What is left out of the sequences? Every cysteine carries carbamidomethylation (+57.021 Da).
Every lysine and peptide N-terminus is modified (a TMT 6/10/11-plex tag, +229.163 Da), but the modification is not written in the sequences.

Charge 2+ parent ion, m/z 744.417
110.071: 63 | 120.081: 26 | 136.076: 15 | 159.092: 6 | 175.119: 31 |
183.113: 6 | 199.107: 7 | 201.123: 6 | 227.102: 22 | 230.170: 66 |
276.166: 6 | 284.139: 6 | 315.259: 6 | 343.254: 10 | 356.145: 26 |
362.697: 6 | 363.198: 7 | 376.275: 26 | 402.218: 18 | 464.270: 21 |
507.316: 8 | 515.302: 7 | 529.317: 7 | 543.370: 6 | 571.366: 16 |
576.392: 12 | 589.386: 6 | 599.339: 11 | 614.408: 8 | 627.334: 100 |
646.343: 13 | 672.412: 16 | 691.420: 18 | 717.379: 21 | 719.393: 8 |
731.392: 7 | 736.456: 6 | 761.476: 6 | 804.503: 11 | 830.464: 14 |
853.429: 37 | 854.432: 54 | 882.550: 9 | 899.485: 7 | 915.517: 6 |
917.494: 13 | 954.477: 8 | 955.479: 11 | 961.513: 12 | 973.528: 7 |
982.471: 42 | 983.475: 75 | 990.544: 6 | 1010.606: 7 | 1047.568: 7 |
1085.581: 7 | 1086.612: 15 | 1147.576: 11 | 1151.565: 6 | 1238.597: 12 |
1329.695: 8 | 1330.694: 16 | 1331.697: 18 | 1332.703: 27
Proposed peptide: GDIMAISPWIR, probability 0.90
Elemental formula: C65[13C]4H111N16[15N]O17S | Calculated mass: 1486.8169 Da | Explained intensity: 20% | Backbone bonds with an ion: 7 of 10 | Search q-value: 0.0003 | Protein match: Solute carrier family 23 member 1 (Slc23a1, Q9Z2J0) | Position in protein: 301-311 | Neutral mass: 1486.819 Da
Fragment ions: {"y1": 175.12, "y8": 973.53, "y9": 1086.61, "b2": 402.22, "b3": 515.30, "b4": 646.34, "b5": 717.38, "b6": 830.46, "b7": 917.49, "b7-18": 899.49, "immonium W": 159.09, "cleaved tag": 230.17}

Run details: The sample derives from Mus musculus. Sample conditions: strain: C57BL/6N; sex: male and female mixed in TMT set. Enzymatic digestion was performed using trypsin. Spectra from Orbitrap Exploris 240, fragmentation method HCD.